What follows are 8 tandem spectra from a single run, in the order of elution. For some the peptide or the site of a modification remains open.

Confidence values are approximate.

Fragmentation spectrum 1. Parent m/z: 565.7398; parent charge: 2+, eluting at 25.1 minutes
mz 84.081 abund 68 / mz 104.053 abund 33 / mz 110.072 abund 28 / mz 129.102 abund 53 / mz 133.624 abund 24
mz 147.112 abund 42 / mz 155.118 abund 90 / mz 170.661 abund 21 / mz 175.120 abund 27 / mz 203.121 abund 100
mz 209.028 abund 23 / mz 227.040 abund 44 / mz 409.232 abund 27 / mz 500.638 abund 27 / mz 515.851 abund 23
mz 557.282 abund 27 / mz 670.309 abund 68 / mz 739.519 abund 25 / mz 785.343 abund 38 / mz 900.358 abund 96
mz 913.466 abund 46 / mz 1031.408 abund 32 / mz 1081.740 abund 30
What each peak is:
y1 +R	175.120
y3 +PH	409.232
y5 +TC[Carbamidomethyl]	670.309
y6 +D	785.343
y7 +D	900.358
y8 +M	1031.408
a2	203.121
immonium M	104.053
immonium H	110.072
Matches:
1. VMDDTC[Carbamidomethyl]PHR (0.99)
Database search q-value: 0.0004

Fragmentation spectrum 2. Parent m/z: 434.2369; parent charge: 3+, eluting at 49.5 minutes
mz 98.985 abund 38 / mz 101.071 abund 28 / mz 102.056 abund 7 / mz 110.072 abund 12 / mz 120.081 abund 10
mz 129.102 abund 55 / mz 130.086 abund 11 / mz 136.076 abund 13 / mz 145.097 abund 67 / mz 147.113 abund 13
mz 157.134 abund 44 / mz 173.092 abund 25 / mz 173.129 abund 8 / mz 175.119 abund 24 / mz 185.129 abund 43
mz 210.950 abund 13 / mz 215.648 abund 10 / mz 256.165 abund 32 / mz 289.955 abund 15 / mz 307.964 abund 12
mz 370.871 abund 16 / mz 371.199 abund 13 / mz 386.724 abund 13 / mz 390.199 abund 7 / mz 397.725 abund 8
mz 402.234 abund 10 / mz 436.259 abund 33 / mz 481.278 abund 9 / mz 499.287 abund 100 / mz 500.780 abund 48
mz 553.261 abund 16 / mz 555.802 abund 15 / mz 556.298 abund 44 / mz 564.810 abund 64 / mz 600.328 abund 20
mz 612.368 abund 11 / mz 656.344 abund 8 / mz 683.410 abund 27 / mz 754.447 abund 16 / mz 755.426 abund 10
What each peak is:
y1 +R	175.119
y3^2 +VR	215.648
y6^2 +VNE	386.724
y7^2 +V	436.259
y8^2 +E	500.780
y9^2 +Q	564.810
y10^2 +A	600.328
b2 +TA	173.092
y5-NH3	656.344
y9-H2O^2	555.802
y9-NH3^2	556.298
a2	145.097
immonium Q	101.071
immonium E	102.056
Matches:
1. TAQEVVNEVRR (0.99)
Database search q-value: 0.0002
Apparently also in the isolation window: LAALPPSAK, charge 2, m/z 434.27; its peaks: y1 147.113, b2 185.129, b3 256.165, y4 402.234, y5 499.287, y6 612.368, y7 683.410, y8 754.447

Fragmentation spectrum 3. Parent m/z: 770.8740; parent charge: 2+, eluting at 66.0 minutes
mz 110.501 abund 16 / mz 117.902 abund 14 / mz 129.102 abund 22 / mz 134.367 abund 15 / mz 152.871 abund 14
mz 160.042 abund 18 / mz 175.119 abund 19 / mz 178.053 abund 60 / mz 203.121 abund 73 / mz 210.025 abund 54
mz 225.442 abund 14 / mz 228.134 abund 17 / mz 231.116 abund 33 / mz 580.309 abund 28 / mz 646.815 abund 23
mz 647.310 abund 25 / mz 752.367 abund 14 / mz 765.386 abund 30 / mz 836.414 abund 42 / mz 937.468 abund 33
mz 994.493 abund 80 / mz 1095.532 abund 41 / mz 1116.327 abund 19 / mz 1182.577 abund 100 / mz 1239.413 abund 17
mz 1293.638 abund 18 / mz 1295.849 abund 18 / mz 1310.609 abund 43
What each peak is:
y1 +R	175.119
y4 +EYL	580.309
y6 +NA	765.386
y7 +A	836.414
y8 +T	937.468
y9 +G	994.493
y10 +T	1095.532
y11 +S	1182.577
y12 +Q	1310.609
b2 +MV	231.116
y12-H2O^2	646.815
y12-NH3^2	647.310
a2	203.121
int. VQ	228.134
Matches:
1. MVQSTGTANAEYLR (0.99)
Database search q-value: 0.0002

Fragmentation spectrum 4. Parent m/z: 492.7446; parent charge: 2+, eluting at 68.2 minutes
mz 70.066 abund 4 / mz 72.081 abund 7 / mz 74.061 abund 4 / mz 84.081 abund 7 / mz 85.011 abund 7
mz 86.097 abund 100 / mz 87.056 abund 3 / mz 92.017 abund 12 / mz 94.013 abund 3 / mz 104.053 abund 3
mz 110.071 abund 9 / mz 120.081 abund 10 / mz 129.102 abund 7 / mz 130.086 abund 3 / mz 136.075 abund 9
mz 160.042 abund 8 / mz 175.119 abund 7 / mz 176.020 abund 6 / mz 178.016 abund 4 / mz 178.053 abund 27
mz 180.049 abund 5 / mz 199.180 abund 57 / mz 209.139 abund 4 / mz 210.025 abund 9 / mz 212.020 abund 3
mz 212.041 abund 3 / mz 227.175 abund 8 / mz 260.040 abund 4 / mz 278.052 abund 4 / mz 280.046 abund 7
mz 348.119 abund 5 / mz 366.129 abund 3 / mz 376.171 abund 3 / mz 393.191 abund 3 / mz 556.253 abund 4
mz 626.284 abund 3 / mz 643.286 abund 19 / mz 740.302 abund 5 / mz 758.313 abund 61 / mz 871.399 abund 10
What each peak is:
y1 +R	175.119
y3 +MS	393.191
y4 +Y	556.253
y5 +S	643.286
y6 +D	758.313
y7 +I	871.399
b2 +LI	227.175
y6-H2O	740.302
a2	199.180
int. DSY-H2O	348.119
int. DSY	366.129
immonium L/I	86.097
immonium M	104.053
immonium Y	136.075
Matches:
1. LIDSYMSR (0.99)
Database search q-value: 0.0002

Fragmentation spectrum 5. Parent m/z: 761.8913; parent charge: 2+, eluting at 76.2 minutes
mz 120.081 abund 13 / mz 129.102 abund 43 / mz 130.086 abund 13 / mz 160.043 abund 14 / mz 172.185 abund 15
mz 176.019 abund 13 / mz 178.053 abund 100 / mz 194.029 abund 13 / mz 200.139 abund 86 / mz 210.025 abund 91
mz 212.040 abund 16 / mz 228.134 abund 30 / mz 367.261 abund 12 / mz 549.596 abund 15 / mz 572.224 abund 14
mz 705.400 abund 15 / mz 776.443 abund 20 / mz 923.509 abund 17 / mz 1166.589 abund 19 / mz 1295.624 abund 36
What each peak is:
y6	705.400
y7 +A	776.443
y8 +F	923.509
y10 +EN	1166.589
y11 +E	1295.624
b2 +NI	228.134
y1-H2O	129.102
y1-NH3	130.086
a2	200.139
immonium F	120.081
Matches:
1. NIEENFAESTIKK (0.90)
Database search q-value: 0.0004

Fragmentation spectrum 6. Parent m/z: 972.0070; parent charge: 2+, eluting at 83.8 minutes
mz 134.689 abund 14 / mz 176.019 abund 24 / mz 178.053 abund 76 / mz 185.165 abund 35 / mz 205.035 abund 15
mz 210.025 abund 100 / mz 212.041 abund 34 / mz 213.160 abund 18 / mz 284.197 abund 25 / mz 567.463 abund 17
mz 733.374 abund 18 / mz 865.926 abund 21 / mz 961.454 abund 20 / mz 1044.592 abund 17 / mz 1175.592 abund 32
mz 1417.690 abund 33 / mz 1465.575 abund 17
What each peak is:
y6	733.374
y8 +NN	961.454
y10 +TL	1175.592
y12 +NQ	1417.690
y15^2 +AEL	865.926
b2 +LV	213.160
b3 +A	284.197
a2	185.165
Matches:
1. LVAELNQTLNNAEEEKK (0.90)
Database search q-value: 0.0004

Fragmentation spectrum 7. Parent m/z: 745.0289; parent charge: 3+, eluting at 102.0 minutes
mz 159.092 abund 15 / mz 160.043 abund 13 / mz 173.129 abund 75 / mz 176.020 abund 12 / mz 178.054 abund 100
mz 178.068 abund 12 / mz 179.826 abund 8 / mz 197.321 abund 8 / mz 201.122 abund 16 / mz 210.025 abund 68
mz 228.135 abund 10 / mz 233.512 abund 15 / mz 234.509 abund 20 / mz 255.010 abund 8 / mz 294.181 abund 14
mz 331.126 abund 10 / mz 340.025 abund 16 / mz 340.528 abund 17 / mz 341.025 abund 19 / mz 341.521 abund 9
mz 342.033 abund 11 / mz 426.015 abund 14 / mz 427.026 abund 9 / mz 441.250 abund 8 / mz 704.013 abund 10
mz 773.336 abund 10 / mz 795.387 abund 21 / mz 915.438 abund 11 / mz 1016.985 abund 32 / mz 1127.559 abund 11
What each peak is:
y2 +FK	294.181
y3 +F	441.250
y9	1127.559
y13^2	795.387
y17^2	1016.985
b2 +TV	201.122
a2	173.129
int. SEN	331.126
Matches:
1. TVSENLYGNKENSNLEFFK (0.90)
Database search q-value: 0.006
Species: Arabidopsis thaliana

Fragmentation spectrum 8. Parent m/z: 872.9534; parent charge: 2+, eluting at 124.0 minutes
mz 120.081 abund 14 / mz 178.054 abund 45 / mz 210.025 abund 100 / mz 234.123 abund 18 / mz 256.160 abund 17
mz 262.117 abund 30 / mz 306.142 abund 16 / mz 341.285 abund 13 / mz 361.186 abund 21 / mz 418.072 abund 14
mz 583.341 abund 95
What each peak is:
y5	583.341
b2 +NF	262.117
b3 +V	361.186
a2	234.123
immonium F	120.081
Matches:
1. NFVVADGTNMLPPLEK (0.60)

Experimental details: The sample comes from Arabidopsis thaliana. Sample details: material: flowers, immunoprecipitated. Protease for the digest: trypsin. The mass spectrometer was Q Exactive.